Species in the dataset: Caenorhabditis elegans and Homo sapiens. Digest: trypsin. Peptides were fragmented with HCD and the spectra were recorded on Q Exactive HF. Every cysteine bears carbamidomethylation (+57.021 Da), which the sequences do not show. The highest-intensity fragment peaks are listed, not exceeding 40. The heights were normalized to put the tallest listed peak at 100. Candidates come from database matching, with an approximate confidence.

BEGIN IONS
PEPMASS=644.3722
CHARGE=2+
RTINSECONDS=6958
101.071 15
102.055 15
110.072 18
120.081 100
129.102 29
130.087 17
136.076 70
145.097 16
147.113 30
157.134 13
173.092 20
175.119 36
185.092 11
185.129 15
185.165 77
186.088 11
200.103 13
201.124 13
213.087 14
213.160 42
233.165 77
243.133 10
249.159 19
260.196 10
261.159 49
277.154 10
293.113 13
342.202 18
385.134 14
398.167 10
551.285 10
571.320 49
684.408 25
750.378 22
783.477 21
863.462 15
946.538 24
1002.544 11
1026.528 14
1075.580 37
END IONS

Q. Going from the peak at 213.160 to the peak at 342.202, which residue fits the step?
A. The spacing comes out at 129.042. That corresponds to glutamate (E), residue mass 129.043.

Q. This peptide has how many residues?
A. A total of 11 residues.

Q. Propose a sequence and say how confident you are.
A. VIEYVIPEAVR
Chance of being right: 0.99
Alternatives: none

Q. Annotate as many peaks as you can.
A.
102.055 imm(E)
136.076 imm(Y)
175.119 y1
185.165 a2
213.160 b2
342.202 b3
571.320 y5
684.408 y6
783.477 y7
946.538 y8
1075.580 y9

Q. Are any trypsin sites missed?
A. None present.